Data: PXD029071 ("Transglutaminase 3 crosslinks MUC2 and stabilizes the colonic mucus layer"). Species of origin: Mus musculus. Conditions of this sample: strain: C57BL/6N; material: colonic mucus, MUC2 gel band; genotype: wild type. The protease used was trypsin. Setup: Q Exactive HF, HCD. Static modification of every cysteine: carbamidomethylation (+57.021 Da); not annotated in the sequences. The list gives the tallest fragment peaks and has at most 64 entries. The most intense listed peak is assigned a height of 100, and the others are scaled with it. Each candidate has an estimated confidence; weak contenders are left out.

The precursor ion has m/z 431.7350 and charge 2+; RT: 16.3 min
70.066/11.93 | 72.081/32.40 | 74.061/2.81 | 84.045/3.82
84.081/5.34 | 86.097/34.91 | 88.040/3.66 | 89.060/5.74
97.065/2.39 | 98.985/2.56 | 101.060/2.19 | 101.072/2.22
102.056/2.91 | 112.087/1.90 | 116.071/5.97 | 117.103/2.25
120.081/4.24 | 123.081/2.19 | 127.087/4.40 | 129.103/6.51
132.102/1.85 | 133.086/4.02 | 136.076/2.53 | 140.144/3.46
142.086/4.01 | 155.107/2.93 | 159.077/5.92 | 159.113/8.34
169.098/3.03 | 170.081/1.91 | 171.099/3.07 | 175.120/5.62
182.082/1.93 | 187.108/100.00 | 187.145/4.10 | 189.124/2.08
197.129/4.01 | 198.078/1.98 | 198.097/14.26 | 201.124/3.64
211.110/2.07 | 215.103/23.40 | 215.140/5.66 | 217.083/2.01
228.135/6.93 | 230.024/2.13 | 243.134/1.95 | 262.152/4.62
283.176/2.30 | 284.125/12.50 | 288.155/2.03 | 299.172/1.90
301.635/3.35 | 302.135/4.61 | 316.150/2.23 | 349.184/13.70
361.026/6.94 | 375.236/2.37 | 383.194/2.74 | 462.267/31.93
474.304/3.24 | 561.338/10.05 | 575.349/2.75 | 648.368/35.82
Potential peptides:
1. DVSVISSR: 99%
Formula: C35H63N11O14 | Monoisotopic mass: 861.4556 Da | Explained intensity: 64% | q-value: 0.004 | Source protein: Small ribosomal subunit protein uS2 (Rpsa, P14206) | Protein positions: 73-80 | Observed mass: 861.455 Da | Peptide ends: one end was not made by the enzyme
Assigned peaks: y1 +R 175.120; y2 +S 262.152; y3 +S 349.184; y4 +I 462.267; y5 +V 561.338; y6 +S 648.368; b2 +DV 215.103; b3 +S 302.135; b3-H2O 284.125; b4-H2O 383.194; a1 88.040; a2 187.108; int(IS) 201.124; int(ISS) 288.155; imm V 72.081; imm L/I 86.097; imm R-NH3 112.087